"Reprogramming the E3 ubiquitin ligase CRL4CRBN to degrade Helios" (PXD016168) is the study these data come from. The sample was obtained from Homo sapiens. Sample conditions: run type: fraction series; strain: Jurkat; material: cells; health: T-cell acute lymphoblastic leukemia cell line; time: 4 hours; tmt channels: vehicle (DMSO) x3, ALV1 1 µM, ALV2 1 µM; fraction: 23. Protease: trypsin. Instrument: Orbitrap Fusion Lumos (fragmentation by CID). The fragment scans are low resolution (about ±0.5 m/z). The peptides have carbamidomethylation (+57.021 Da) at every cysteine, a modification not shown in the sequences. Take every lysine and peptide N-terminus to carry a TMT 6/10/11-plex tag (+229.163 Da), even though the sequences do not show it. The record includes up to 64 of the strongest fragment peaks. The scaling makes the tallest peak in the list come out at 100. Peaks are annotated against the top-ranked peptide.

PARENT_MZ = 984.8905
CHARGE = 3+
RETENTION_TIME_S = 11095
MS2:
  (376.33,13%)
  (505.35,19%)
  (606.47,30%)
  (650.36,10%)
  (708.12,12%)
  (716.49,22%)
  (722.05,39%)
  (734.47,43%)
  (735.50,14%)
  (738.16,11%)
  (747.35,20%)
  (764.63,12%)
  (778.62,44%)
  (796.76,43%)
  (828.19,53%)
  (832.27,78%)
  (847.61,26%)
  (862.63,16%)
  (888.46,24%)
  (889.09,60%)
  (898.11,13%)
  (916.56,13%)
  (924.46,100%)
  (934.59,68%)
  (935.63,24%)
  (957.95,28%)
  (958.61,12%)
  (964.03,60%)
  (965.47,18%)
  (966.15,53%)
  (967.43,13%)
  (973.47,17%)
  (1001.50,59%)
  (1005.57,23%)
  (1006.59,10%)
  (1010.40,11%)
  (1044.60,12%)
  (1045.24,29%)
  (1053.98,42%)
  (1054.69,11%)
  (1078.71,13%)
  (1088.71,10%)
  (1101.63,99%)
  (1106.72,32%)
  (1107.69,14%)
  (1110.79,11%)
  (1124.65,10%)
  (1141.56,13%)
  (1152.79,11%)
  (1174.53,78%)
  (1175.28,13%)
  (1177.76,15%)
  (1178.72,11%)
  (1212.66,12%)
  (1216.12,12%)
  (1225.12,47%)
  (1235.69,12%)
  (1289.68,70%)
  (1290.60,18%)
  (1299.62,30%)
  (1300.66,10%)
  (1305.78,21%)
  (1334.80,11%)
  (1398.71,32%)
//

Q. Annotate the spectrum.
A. 376.33 y1, 505.35 y2 or b2, 606.47 y3, 716.49 y4-H2O, 734.47 y4, 735.50 y4 M+1, 738.16 b12-H2O 2+, 796.76 b13 2+, 832.27 b14 2+, 847.61 y5, 888.46 b15 2+, 916.56 y6-H2O, 924.46 b16 2+, 934.59 y6, 935.63 y6 M+1, 1005.57 y7, 1006.59 y7 M+1, 1010.40 b18 2+, 1053.98 b19 2+, 1088.71 y8-H2O, 1106.72 y8, 1124.65 b8, 1174.53 b21 2+, 1177.76 y9, 1178.72 y9 M+1, 1225.12 y22 2+ or b22 2+, 1289.68 b23 2+

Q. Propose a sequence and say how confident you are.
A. M[+15.9949]QLHGIAQPVTAVALATASLQTEK (0.99)

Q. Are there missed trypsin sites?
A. Zero.

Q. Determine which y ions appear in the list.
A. y1, y3, y4, y5, y6, y7, y8 and y9.

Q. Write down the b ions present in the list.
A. b8, b13, b14, b15, b16, b18, b19, b21 and b23.

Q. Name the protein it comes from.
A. GA-binding protein alpha chain (GABPA, Q06546), residues 429 to 452.